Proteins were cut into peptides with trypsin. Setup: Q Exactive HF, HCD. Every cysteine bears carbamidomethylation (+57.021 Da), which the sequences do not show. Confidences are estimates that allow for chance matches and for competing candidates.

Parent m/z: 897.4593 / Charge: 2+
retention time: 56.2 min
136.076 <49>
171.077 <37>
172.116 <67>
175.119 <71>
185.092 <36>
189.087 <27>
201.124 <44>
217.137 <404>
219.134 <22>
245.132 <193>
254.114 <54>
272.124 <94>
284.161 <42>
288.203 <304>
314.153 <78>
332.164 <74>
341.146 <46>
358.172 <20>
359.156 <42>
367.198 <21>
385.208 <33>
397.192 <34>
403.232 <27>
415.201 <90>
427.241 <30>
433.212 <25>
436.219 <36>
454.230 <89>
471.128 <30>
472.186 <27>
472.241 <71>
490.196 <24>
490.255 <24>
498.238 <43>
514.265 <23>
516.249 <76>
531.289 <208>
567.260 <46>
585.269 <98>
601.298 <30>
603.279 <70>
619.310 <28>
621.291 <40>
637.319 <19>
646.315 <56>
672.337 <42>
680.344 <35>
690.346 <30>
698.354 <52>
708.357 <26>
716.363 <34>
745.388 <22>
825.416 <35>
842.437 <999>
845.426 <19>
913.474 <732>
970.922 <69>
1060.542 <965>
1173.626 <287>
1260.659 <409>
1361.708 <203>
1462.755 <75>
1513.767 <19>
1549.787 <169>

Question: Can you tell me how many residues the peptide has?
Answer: Number of residues: 16.

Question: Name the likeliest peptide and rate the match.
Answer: MISTTSLFAPVDQDLR 99%

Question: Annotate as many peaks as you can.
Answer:
842.437	y7
1060.542	y9
913.474	y8
1260.659	y11
217.137	a2
288.203	y2
1173.626	y10
531.289	y4
1361.708	y12
245.132	b2
1549.787	y14
415.201	b4-H2O
314.153	b3-H2O
516.249	b5-H2O
1462.755	y13
332.164	b3
175.119	y1
603.279	b6-H2O
646.315	y5
201.124	internal-IS
621.291	b6
171.077	internal-ST-H2O
825.416	y7-NH3
716.363	b7-H2O
403.232	y3
189.087	internal-ST
433.212	b4
514.265	y4-NH3
745.388	y6

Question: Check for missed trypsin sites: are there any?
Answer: No, none.

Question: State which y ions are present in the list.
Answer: y1, y2, y3, y4, y5, y6, y7, y8, y9, y10, y11, y12, y13 and y14.